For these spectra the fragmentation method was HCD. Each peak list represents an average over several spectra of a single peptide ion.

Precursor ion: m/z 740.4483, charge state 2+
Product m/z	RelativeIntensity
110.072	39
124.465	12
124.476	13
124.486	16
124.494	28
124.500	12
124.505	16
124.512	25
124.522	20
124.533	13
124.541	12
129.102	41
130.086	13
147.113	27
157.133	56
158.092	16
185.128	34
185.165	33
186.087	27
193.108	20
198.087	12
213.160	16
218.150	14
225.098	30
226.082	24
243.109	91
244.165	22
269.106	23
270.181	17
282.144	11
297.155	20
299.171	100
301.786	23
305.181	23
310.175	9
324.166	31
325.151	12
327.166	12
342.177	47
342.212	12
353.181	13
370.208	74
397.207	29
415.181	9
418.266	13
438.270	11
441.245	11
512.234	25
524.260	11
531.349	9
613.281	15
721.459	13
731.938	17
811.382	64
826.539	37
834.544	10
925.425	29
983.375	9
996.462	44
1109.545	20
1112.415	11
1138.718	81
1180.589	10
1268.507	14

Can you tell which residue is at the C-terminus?
It is lysine (K).

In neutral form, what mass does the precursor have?
Using (m/z − 1.00728) × 2, the mass is 1478.882 Da.

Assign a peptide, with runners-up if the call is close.
  QNVPSKPVVILSAK	99%

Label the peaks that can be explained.
y1-H2O	129.102
y1-NH3	130.086
y1	147.113
y2	218.150
b2-H2O	225.098
b2-NH3	226.082
b2	243.109
y3	305.181
b3-H2O	324.166
b3-NH3	325.151
b3	342.177
y4	418.266
y5	531.349
parent-NH3^2	731.938
y8	826.539
y11	1138.718

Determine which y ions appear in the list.
y1, y2, y3, y4, y5, y8 and y11.

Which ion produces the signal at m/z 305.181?
Assignment for m/z 305.181: y3, i.e. the last 3 residues (SAK), charge 1+.